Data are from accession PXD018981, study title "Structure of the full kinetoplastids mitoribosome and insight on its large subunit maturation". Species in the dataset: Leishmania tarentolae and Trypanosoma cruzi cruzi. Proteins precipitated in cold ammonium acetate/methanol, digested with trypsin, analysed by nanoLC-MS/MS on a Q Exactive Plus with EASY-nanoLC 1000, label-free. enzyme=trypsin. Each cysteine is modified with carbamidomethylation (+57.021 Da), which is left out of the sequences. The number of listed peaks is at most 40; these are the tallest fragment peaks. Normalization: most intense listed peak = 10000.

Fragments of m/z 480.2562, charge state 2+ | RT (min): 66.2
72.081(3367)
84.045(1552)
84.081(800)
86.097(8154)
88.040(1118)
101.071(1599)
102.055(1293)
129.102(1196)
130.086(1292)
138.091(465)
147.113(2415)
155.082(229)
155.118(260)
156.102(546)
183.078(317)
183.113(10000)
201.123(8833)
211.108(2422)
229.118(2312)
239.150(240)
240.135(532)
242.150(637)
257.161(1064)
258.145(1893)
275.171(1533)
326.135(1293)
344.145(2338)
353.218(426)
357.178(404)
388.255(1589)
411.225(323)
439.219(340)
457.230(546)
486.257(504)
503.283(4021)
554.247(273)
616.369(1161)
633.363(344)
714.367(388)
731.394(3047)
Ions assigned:
y1 +K: 147.113
y2 +Q: 275.171
y3 +L: 388.255
y4 +D: 503.283
y5 +L: 616.369
y6 +D: 731.394
b2 +EV: 229.118
b3 +D: 344.145
b4 +L: 457.230
y1-H2O: 129.102
y1-NH3: 130.086
y2-H2O: 257.161
y2-NH3: 258.145
y4-NH3: 486.257
y6-NH3: 714.367
b2-H2O: 211.108
b3-H2O: 326.135
b4-H2O: 439.219
b5-H2O: 554.247
a1: 102.055
a2: 201.123
int. LQ: 242.150
int. DLQ: 357.178
imm. V: 72.081
imm. E-H2O: 84.045
imm. K-NH3: 84.081
imm. L/I: 86.097
imm. D: 88.040
imm. Q: 101.071
Interpretation: EVDLDLQK
Confidence: 0.99
Formula: C41H70N10O16
Intensity explained: 81%
Backbone bonds with an ion: 6 of 7
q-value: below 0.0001
Protein: pyruvate dehydrogenase (acetyl-transferring) (LtaPh_1813400, A0A640KF87)
Species: Leishmania tarentolae
Neutral mass: 958.498 Da
Stretches of unproven order: E1-V2